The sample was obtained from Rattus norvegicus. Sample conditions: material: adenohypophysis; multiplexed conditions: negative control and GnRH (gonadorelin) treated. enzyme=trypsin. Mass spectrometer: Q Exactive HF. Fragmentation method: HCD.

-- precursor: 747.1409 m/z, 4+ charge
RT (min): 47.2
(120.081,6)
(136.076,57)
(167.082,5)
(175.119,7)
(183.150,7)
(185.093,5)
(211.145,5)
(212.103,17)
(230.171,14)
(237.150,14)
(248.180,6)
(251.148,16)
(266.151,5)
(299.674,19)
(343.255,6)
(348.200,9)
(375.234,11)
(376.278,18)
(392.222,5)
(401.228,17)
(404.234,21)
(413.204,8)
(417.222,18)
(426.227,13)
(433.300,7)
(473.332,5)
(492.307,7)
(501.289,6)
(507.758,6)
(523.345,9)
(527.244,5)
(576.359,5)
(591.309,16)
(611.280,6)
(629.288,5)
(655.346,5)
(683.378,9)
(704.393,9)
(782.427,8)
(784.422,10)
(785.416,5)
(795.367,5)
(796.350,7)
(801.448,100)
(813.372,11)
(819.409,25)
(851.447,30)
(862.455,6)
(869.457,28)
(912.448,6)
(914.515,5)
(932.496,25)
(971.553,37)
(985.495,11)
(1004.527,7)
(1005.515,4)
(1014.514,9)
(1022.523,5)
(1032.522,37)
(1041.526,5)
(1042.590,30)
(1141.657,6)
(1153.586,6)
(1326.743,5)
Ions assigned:
175.119 y1
375.234 y3
591.309 y5
704.393 y6
801.448 y7
401.228 y7^2
971.553 y9
1042.590 y10
1141.657 y11
1326.743 y14
404.234 b2
501.289 b3
782.427 b6
869.457 b7
1032.522 b8
784.422 y7-17
392.222 y7-18^2
851.447 b7-18
1014.514 b8-18
1004.527 a8
167.082 int(SP-18)
183.150 int(LP-28)
185.093 int(SP)
211.145 int(LP)
413.204 int(PSVE)
527.244 int(PSVEN)
136.076 immonium Y
230.171 whole tag
Putative peptide: (tmt)-SSPPPSSYPSVENTGGAVAGLPLTDLSR
Probability: 99%
Elemental formula: C127[13C]4H210N33[15N]O45 | Organism: Rattus norvegicus | Measured neutral mass: 2984.534 Da